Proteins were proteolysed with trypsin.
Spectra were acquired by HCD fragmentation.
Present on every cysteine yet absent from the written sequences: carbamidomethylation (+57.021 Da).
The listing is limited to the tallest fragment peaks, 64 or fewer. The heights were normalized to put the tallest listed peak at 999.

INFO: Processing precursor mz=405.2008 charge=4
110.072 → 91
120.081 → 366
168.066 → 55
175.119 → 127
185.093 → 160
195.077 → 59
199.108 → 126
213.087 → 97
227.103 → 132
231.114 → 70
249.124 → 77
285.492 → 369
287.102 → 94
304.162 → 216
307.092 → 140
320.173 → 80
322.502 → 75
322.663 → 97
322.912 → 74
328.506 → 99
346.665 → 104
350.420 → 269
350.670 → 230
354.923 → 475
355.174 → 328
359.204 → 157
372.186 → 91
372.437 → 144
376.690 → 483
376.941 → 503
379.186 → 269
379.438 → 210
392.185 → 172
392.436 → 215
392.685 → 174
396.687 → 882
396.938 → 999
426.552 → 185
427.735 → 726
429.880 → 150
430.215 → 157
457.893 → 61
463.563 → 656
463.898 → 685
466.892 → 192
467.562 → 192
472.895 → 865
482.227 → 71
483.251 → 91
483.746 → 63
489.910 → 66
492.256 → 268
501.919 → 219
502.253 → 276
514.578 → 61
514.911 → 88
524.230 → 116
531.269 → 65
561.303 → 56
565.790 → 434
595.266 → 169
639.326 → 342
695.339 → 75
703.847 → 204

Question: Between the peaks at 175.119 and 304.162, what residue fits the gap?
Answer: Peak-to-peak difference 129.043; matches glutamate (E), residue mass 129.043.

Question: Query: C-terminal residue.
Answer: Arginine, i.e. R.

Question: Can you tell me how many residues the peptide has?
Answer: The peptide has 12 residues.

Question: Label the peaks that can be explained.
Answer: {"175.119": "y1", "304.162": "y2", "561.303": "y4", "359.204": "y5++", "427.735": "y6++", "285.492": "y6+++", "492.256": "y7++", "328.506": "y7+++", "565.790": "y8++", "639.326": "y9++", "426.552": "y9+++", "703.847": "y10++", "501.919": "y11+++", "376.690": "y11++++", "483.251": "y7-H2O++", "483.746": "y7-NH3++", "695.339": "y10-NH3++", "195.077": "b2-NH3", "110.072": "H immonium", "120.081": "F immonium", "376.941": "y11++++ iso1", "502.253": "y11+++ iso1"}

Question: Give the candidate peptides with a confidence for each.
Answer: NPEFFEHRKEER
Reliability: 99%